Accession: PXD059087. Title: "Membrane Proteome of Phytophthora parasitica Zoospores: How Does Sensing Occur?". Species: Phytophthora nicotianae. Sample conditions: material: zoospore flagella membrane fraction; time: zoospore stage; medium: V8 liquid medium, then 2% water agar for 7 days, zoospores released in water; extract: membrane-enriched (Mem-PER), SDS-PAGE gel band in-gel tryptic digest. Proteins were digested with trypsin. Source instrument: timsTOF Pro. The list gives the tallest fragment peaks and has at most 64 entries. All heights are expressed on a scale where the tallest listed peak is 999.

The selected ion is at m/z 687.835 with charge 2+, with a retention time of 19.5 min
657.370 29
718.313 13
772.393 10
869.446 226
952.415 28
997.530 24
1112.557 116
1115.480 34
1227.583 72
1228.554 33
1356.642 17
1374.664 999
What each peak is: y5 (657.370); y6 (772.393); y7 (869.446); y8 (997.530); y9 (1112.557); y10 (1227.583); b6 (718.313); b8 (952.415); b9 (1115.480); b10 (1228.554); parent (1374.664)
Peptide: FDDKPDYAYLK (prob. 99%)
Molecular formula: C65H91N13O20; Matched intensity: 99%; Bond coverage: 9 of 10; Order not fixed by the main ion series: Y7-A8